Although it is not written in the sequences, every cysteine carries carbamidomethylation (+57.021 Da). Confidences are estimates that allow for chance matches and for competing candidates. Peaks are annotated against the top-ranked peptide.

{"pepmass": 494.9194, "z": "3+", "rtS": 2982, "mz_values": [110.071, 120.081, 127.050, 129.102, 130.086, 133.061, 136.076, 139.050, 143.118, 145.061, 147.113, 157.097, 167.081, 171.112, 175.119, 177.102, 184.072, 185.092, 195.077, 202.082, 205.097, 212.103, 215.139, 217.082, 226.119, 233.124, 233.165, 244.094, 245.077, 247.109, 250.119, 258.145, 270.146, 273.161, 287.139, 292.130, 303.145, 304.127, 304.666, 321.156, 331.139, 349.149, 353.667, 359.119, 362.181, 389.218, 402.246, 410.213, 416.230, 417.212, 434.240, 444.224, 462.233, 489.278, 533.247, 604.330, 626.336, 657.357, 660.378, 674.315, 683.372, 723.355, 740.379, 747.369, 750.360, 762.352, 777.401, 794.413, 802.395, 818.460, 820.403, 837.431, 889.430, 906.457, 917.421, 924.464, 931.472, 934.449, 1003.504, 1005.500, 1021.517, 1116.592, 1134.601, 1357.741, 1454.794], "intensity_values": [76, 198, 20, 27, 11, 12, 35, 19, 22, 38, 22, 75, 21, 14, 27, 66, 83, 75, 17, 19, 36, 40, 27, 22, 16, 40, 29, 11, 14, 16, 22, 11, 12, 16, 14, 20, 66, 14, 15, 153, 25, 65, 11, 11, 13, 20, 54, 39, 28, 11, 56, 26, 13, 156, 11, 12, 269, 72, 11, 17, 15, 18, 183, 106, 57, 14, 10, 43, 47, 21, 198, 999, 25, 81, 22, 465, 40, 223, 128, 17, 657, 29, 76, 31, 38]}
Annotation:
y1 +R 175.12
y4 +GGL 402.25
y5 +S 489.28
y6 +H 626.34
y7 +N 740.38
y8 +P 837.43
y9 +S 924.46
y10 +P 1021.52
y11 +I 1134.60
b2 +GS 145.06
b3 +G 202.08
b4 +F 349.15
b5 +I 462.23
y6-H2O++ 304.67
y7-NH3 723.36
y7-NH3++ 362.18
y8-NH3 820.40
y8-H2O++ 410.21
y9-H2O 906.46
y10-H2O 1003.50
y11-H2O 1116.59
b2-H2O 127.05
b3-H2O 184.07
b4-H2O 331.14
b5-H2O 444.22
a4 321.16
a5 434.24
int. GL-CO 143.12
int. PS-CO 157.10
int. PS-H2O 167.08
int. GL 171.11
int. GF-CO 177.10
int. PS 185.09
int. GF 205.10
int. PN 212.10
int. SGF 292.13
int. PSPNH 533.25
immonium H 110.07
immonium F 120.08
Peptide call: GSGFIPSPNHSGGLR, probability 0.99
Modifications: none
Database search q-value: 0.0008
Observed mass: 1481.736 Da
Specificity: one end was not made by the enzyme
Order not shown by the fragments: G1-S2, G12-L14

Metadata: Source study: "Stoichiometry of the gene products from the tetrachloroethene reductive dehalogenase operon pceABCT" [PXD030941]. Proteins were proteolysed with trypsin. Instrument = Orbitrap Exploris 480.